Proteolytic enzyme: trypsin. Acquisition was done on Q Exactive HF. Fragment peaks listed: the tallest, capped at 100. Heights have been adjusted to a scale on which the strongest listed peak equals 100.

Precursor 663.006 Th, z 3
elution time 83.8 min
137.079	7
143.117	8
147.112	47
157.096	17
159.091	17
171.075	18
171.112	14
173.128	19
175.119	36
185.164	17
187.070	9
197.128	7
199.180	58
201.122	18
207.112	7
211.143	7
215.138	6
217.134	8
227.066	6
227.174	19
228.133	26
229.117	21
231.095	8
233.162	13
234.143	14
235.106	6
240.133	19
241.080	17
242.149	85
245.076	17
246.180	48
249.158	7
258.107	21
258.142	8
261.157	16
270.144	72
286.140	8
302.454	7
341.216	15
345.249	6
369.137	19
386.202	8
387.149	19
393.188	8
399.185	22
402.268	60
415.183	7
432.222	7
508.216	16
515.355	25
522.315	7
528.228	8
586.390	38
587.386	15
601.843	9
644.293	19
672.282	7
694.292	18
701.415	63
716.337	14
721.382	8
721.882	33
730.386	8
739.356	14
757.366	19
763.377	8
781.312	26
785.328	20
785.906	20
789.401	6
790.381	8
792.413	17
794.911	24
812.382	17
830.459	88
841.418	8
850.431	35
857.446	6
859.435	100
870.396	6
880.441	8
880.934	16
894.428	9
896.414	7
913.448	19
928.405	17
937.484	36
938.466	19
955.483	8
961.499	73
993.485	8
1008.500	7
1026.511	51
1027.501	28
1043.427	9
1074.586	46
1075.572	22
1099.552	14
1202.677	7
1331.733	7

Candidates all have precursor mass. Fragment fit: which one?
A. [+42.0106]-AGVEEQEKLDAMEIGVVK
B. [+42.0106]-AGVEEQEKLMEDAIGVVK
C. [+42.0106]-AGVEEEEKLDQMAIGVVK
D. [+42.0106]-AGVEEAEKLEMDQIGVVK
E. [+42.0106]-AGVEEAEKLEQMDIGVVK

It is B, [+42.0106]-AGVEEQEKLMEDAIGVVK. A count of matched b and y ions gives 21 for A, 24 for B, 16 for C, 14 for D and 14 for E.

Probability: 99%
Fragment assignments: int. IG-CO = 143.117; y1 = 147.112; int. GV = 157.096; b2 = 171.075; int. IG = 171.112; y3^2 = 173.128; int. DA = 187.070; int. VE-CO = 201.122; int. ED-H2O = 227.066; int. VE = 229.117; int. EK-H2O = 240.133; a3 = 242.149; int. ED = 245.076; y2 = 246.180; int. EQ = 258.107; int. EK = 258.142; b3 = 270.144; int. GVE = 286.140; int. AIGV = 341.216; y3 = 345.249; int. EEQ-H2O = 369.137; int. QEK = 386.202; int. EEQ = 387.149; b4 = 399.185; y4 = 402.268; int. GVEE = 415.183; y5 = 515.355; b5 = 528.228; y6 = 586.390; y11^2 = 601.843; y7 = 701.415; y13-H2O^2 = 721.382; y13-NH3^2 = 721.882; y13^2 = 730.386; b7 = 785.328; y14-H2O^2 = 785.906; y14^2 = 794.911; y8 = 830.459; y15-H2O^2 = 850.431; y15^2 = 859.435; y17^2 = 937.484; y9 = 961.499; b9-H2O = 1008.500; b9 = 1026.511; y10 = 1074.586; y11 = 1202.677; y12 = 1331.733